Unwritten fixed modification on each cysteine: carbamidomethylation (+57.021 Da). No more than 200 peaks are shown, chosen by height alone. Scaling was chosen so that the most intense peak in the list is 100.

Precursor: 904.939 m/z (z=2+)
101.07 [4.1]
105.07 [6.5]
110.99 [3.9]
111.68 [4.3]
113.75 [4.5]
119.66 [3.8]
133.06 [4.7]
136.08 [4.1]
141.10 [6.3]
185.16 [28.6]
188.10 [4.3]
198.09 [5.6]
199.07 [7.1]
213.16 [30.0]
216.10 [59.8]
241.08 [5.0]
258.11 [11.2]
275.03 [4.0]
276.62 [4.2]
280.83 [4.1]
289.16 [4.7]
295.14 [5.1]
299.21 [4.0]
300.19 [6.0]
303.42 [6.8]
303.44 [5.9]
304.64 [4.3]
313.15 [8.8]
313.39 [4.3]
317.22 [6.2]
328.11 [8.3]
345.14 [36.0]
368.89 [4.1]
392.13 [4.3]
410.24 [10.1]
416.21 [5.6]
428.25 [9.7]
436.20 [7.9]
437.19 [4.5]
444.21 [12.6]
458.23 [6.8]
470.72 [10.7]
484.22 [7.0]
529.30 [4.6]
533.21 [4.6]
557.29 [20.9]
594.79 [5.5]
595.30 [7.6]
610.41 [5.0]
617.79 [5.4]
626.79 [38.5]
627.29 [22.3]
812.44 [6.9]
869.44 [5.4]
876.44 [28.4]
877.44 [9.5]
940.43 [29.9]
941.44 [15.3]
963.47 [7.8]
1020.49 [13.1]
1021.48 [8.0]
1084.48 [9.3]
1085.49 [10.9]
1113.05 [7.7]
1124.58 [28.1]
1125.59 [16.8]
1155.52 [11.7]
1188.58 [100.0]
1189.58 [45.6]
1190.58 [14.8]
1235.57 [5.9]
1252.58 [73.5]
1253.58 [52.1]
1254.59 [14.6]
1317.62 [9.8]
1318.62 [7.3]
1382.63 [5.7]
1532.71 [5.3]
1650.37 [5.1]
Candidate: IVSQEPAGSPM[Oxidation]FIM[Oxidation]NR - 99%
Modifications: oxidation on M11 and oxidation on M14
Elemental formula: C77H125N21O25S2
Explained intensity: 76%
Backbone bonds with an ion: 9 of 15
Explained peaks: 1188.58 y11-CH4SO; 1252.58 y11; 216.10 int(AGS); 1253.58 y11 M+1; 1189.58 y11-CH4SO M+1; 626.79 y11 2+; 345.14 int(SQE); 213.16 b2; 940.43 y7; 185.16 a2; 876.44 y7-CH4SO; 627.29 y11 2+ M+1; 557.29 b5; 941.44 y7 M+1; 1190.58 y11-CH4SO M+2; 1254.59 y11 M+2; 1020.49 y9-CH4SO; 444.21 int(VSQE); 1155.52 y10; 1085.49 y9 M+1; 410.24 b4-H2O; 1317.62 y12-CH4SO; 428.25 b4; 877.44 y7-CH4SO M+1; 1084.48 y9; 313.15 int(PAGS); 436.20 y3; 963.47 y8-CH4SO; 595.30 y11-CH4SO 2+ M+1; 1318.62 y12-CH4SO M+1; 300.19 b3; 1235.57 y11-NH3; 198.09 int(AGS-H2O); 594.79 y11-CH4SO 2+; 869.44 b9; 617.79 y11-H2O 2+; 1532.71 y14-CH4SO; 289.16 y2; 529.30 a5; 101.07 immonium Q

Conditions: Peptides were produced with trypsin as the protease. Spectrometer: Q Exactive HF-X.